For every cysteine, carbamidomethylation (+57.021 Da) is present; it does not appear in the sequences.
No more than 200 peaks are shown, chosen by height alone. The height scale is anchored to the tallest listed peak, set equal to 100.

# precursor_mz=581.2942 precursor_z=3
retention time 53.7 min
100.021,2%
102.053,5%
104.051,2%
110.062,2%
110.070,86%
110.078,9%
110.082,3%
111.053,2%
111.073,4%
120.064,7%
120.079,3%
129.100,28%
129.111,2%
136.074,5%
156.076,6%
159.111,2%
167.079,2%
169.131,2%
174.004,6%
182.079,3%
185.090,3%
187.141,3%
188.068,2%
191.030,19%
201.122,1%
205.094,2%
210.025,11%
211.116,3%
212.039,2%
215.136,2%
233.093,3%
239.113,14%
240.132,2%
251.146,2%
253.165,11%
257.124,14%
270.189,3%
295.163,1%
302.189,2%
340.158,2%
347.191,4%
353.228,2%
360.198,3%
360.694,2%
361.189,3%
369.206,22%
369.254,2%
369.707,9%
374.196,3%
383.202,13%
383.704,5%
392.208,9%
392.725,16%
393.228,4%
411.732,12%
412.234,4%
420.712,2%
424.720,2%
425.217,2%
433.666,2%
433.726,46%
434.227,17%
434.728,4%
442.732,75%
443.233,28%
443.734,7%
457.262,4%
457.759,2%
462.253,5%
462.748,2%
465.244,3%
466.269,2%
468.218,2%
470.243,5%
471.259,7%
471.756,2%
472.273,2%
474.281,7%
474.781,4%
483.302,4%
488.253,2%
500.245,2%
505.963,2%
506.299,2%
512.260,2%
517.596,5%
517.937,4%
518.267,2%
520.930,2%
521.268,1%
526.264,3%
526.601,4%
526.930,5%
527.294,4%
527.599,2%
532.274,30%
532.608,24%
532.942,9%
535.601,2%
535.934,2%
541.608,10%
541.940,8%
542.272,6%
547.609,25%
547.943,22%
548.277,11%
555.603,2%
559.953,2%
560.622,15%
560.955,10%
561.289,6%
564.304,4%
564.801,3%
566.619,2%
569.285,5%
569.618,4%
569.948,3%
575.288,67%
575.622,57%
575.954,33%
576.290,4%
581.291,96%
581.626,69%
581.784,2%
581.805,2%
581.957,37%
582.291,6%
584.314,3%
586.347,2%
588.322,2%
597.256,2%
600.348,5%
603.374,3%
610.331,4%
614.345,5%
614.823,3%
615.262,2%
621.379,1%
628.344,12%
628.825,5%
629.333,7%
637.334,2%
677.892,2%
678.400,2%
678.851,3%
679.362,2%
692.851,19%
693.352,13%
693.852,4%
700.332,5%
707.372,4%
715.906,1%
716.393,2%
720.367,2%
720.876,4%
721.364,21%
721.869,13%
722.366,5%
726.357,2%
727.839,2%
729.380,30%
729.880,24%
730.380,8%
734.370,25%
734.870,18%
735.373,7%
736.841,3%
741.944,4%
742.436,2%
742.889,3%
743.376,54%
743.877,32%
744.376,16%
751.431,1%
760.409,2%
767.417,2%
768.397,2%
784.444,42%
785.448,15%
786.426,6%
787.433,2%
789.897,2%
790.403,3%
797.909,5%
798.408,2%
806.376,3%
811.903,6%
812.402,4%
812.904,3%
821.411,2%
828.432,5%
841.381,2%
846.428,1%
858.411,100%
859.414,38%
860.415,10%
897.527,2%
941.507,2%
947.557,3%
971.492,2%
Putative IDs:
* IRVNMEDLREQTHT: very high
PTMs: none | Calculated mass: 1740.8577 Da | Explained intensity: 55% | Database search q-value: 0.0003 | Measured neutral mass: 1740.861 Da
Peak labels: 102.053: y1-18, 104.051: M immonium, 110.070: H immonium, 120.064: y1, 239.113: y2-18, 253.165: b2-17, 257.124: y2, 270.189: b2, 340.158: y3-18, 369.254: b3, 433.726: y7-18(2+), 434.227: y7-18(2+) 13C, 434.728: y7-18(2+) 13C2, 442.732: y7(2+), 443.233: y7(2+) 13C, 443.734: y7(2+) 13C2, 468.218: y4-18, 483.302: b4, 500.245: y8(2+), 527.294: internal-LREQ, 564.304: b9(2+), 564.801: b9(2+) 13C, 575.288: precursor-18(3+), 575.622: precursor-18(3+) 13C, 575.954: precursor-18(3+) 13C2, 576.290: precursor-18(3+) 13C3, 581.291: precursor(3+), 581.626: precursor(3+) 13C, 581.957: precursor(3+) 13C2, 582.291: precursor(3+) 13C3, 586.347: a5, 597.256: y5-18, 614.345: b5, 615.262: y5, 628.825: b10(2+), 692.851: b11(2+), 693.352: b11(2+) 13C, 693.852: b11(2+) 13C2, 726.357: b6-17, 727.839: y12-18(2+), 734.370: b12-18(2+), 734.870: b12-18(2+) 13C, 735.373: b12-18(2+) 13C2, 736.841: y12(2+), 743.376: b6, 744.376: b6 13C, 806.376: y13-17(2+), 811.903: b13(2+), 812.402: b13(2+) 13C, 812.904: b13(2+) 13C2, 841.381: b7-17, 858.411: b7, 859.414: b7 13C, 860.415: b7 13C2, 971.492: b8

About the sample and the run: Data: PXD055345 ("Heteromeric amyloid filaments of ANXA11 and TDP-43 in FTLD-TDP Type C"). The material is from Homo sapiens. Recorded for this sample: material: prefrontal cortex, sarkosyl-insoluble filament extract; clinical group: FTLD-TDP type C; extract: sarkosyl-insoluble, chymotrypsin digest; fraction: 3. The peptides result from digestion with chymotrypsin. Acquisition: HCD on Q Exactive Plus.